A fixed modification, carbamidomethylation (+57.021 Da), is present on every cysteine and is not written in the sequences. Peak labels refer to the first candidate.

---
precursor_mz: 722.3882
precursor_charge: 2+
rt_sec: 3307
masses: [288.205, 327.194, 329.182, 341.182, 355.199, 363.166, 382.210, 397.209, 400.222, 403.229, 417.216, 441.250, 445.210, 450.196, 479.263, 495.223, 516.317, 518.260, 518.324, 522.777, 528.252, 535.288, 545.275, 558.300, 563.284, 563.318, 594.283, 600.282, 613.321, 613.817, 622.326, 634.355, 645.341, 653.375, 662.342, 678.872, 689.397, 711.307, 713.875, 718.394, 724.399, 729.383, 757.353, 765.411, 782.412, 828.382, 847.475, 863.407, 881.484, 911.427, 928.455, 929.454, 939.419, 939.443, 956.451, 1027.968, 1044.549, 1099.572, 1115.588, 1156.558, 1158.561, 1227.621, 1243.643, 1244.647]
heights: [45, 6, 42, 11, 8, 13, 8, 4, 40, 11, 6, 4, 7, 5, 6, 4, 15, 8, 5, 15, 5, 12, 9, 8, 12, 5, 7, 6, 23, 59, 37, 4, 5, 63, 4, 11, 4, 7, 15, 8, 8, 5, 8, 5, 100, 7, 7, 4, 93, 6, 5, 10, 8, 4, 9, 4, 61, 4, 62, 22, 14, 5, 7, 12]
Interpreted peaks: 288.205 -> y2, 329.182 -> b3, 363.166 -> int QAY, 382.210 -> b4-H2O, 400.222 -> b4, 403.229 -> y3, 441.250 -> y7(2+), 479.263 -> int VEHL, 495.223 -> int EHLD, 516.317 -> y4, 522.777 -> y8(2+), 535.288 -> a5, 545.275 -> b5-H2O, 558.300 -> y9(2+), 563.284 -> b5, 613.321 -> y10-H2O(2+), 613.817 -> y10-NH3(2+), 622.326 -> y10(2+), 634.355 -> a6, 653.375 -> y5, 662.342 -> b6, 678.872 -> y11(2+), 713.875 -> p-NH3(2+), 782.412 -> y6, 881.484 -> y7, 911.427 -> b8-NH3, 928.455 -> b8, 1044.549 -> y8, 1115.588 -> y9, 1156.558 -> b10, 1243.643 -> y10
Candidate: SLQAYVEHLDIR, confident
Modifications: none
Calculated mass: 1442.7518 Da
Mass error: +7.0 ppm
Residues the ladder does not order: I11-R12

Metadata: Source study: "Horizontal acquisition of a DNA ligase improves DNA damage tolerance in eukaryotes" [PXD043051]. The sample material stems from Adineta vaga. Sample details: material: whole animal soluble protein extract. The peptides result from digestion with trypsin. Tandem mass spectra were obtained on timsTOF Pro.